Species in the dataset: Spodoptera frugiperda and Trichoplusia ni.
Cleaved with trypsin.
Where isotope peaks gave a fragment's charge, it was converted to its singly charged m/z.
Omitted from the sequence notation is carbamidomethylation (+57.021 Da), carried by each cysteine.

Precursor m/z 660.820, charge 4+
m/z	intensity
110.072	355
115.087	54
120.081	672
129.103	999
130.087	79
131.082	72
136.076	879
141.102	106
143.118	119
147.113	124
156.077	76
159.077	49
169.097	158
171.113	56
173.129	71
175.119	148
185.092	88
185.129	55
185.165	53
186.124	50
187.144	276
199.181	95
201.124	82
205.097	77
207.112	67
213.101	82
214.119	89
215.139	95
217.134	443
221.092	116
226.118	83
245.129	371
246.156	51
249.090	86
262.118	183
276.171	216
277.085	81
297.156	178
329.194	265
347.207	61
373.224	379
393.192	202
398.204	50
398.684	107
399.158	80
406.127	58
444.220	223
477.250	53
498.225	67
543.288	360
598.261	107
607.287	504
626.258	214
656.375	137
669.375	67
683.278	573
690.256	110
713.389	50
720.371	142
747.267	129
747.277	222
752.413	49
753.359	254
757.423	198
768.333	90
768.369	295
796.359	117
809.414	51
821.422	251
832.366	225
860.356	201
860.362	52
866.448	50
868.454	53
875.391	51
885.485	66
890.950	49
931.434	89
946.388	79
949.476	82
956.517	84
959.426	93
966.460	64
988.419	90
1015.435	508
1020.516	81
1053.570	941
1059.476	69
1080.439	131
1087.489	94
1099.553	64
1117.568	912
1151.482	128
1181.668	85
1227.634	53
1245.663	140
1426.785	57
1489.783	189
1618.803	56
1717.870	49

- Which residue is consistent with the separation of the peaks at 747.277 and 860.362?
  Gap: 113.085 | Match: leucine or isoleucine (L/I) | Residue mass: 113.084

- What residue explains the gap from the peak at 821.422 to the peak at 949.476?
  The gap comes to 128.054. The residue that fits is glutamine (Q), residue mass 128.059.

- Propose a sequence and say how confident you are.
  M(ox)EEFHGLYGAPFKPAQTLVDM(ox)AR [confident]

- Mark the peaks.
  175.119 -> y1 +R; 246.156 -> y2 +A; 393.192 -> y3 +M(ox); 607.287 -> y5 +VD; 720.371 -> y6 +L; 821.422 -> y7 +T; 949.476 -> y8 +Q; 1020.516 -> y9 +A; 1117.568 -> y10 +P; 1245.663 -> y11 +K; 1489.783 -> y13 +PF; 890.950 -> y16(2+) +YGA; 277.085 -> b2 +M(ox)E; 406.127 -> b3 +E; 690.256 -> b5 +FH; 747.277 -> b6 +G; 860.362 -> b7 +L; 1080.439 -> b9 +YG; 1151.482 -> b10 +A; 329.194 -> y3-CH4SO; 444.220 -> y4-CH4SO; 543.288 -> y5-CH4SO; 656.375 -> y6-CH4SO; 757.423 -> y7-CH4SO; 885.485 -> y8-CH4SO; 956.517 -> y9-CH4SO; 1053.570 -> y10-CH4SO; 1099.553 -> y10-H2O; 1181.668 -> y11-CH4SO; 626.258 -> b5-CH4SO; 683.278 -> b6-CH4SO; 796.359 -> b7-CH4SO; 959.426 -> b8-CH4SO; 1087.489 -> b10-CH4SO; 249.090 -> a2; 832.366 -> a7; 226.118 -> internal GAP; 297.156 -> internal PAQ; 373.224 -> internal PFK; 398.204 -> internal PAQT; 669.375 -> internal PFKPAQ; 110.072 -> H immonium; 120.081 -> F immonium; 136.076 -> Y immonium

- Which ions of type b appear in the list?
  b2, b3, b5, b6, b7, b9 and b10.

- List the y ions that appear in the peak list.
  y1, y2, y3, y5, y6, y7, y8, y9, y10, y11, y13 and y16.

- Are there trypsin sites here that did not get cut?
  Zero missed sites.

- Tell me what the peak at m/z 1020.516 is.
  Identity of m/z 1020.516: y9 - the last 9 residues (AQTLVDMAR), charge 1+.